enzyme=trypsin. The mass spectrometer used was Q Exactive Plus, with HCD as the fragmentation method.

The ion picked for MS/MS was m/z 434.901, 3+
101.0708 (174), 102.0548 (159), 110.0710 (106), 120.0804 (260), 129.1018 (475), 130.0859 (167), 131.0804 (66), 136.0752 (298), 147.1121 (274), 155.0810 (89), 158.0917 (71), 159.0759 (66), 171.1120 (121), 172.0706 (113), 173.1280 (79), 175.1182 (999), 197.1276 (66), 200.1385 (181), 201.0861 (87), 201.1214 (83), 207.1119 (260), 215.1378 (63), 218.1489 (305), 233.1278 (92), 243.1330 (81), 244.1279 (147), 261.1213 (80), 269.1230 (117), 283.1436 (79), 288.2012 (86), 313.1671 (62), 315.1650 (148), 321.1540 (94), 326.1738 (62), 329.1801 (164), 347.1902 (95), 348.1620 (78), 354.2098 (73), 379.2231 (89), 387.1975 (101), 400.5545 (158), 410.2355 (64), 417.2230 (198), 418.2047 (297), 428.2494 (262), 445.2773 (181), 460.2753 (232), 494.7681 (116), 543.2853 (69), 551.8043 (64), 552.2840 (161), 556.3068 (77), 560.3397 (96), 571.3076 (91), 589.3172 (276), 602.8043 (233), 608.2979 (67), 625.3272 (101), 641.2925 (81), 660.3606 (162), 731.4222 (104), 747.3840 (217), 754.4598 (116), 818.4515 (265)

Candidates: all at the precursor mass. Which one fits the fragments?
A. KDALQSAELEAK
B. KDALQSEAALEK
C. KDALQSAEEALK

A, i.e. KDALQSAELEAK. The counts of b and y ions that match are 12 for A, 9 for B and 10 for C.

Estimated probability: 0.99
Labelled peaks:
immonium Q: 101.0708
immonium E: 102.0548
y1-18: 129.1018
y1-17: 130.0859
y1: 147.1121
y2-18: 200.1385
y2-17: 201.1214
y2: 218.1489
b2: 244.1279
b6-18^2: 313.1671
b3: 315.1650
y3-18: 329.1801
y3: 347.1902
b4-18: 410.2355
b4: 428.2494
y4: 460.2753
y9^2: 494.7681
b5: 556.3068
y5-18: 571.3076
y5: 589.3172
b6-18: 625.3272
y6: 660.3606
y7: 747.3840